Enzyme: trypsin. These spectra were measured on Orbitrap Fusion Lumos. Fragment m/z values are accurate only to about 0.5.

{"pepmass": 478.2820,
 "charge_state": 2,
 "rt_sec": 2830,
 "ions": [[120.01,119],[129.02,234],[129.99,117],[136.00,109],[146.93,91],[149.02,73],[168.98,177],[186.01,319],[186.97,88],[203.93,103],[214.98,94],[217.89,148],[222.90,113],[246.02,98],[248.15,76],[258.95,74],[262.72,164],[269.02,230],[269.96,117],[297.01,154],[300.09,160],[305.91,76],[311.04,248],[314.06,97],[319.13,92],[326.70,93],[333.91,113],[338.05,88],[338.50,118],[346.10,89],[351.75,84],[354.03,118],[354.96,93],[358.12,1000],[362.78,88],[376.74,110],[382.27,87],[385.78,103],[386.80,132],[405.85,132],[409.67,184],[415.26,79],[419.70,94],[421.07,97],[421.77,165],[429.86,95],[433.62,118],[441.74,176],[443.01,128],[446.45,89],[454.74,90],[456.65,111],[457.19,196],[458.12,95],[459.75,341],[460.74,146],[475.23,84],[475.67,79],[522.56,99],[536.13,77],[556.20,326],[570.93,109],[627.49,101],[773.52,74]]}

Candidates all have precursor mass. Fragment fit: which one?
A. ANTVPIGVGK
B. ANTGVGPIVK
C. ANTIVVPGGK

(C)
Series b and y, matched ions: 5 for A, 6 for B and 8 for C.

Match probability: 99%
Annotation: {"358.12": "y4", "556.20": "y6", "186.01": "b2", "129.02": "y1-H2O", "269.02": "b3-H2O", "457.19": "y5", "168.98": "b2-NH3", "385.78": "y8++", "203.93": "y2", "146.93": "y1", "382.27": "b4-H2O", "258.95": "a3"}